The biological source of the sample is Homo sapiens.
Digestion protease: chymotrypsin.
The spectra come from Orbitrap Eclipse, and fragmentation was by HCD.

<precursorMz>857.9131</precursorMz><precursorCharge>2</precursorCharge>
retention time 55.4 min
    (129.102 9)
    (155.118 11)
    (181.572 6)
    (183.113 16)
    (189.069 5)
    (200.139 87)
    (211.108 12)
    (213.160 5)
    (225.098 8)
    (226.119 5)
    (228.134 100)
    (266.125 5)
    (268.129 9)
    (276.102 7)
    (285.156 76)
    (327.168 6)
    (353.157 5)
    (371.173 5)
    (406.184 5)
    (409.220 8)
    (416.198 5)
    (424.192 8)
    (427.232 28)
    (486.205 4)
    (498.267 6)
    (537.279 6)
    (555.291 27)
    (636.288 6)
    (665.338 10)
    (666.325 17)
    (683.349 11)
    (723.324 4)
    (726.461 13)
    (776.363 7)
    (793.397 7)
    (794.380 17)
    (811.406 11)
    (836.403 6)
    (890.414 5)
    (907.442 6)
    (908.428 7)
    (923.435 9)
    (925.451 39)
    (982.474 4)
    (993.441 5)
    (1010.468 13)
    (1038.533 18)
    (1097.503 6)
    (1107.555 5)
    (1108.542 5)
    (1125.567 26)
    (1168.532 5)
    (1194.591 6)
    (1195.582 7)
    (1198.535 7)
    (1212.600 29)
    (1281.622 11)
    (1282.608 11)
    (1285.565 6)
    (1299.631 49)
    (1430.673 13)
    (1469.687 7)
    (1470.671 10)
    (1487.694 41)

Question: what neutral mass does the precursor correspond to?
Take the m/z, subtract 1.00728, multiply what remains by 2, and you get 1713.812 Da.

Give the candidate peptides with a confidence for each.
{"NLGMSSSLNQQGAHSAL": "secure, 99%"}

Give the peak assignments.
m/z 427.232: y4
m/z 498.267: y5
m/z 555.291: y6
m/z 683.349: y7
m/z 811.406: y8
m/z 925.451: y9
m/z 1038.533: y10
m/z 1125.567: y11
m/z 1212.600: y12
m/z 1299.631: y13
m/z 1430.673: y14
m/z 1487.694: y15
m/z 228.134: b2
m/z 285.156: b3
m/z 416.198: b4
m/z 409.220: y4-H2O
m/z 537.279: y6-H2O
m/z 665.338: y7-H2O
m/z 666.325: y7-NH3
m/z 793.397: y8-H2O
m/z 794.380: y8-NH3
m/z 907.442: y9-H2O
m/z 908.428: y9-NH3
m/z 1107.555: y11-H2O
m/z 1108.542: y11-NH3
m/z 1194.591: y12-H2O
m/z 1195.582: y12-NH3
m/z 1281.622: y13-H2O
m/z 1282.608: y13-NH3
m/z 1469.687: y15-H2O
m/z 1470.671: y15-NH3
m/z 211.108: b2-NH3
m/z 268.129: b3-NH3
m/z 486.205: b5-NH3
m/z 200.139: a2
m/z 189.069: GM internal
m/z 225.098: HS internal
m/z 266.125: GAH internal
m/z 276.102: GMS internal
m/z 353.157: GAHS internal

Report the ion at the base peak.
At m/z 228.134 the ion is b2, which denotes the first 2 residues (NL), charge 1+.

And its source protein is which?
Matrin-3 (MATR3, P43243), residues 57 to 73.

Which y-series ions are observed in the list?
y4, y5, y6, y7, y8, y9, y10, y11, y12, y13, y14 and y15.

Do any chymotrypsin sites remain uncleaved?
Number missed: 2, directly after L2 and L8.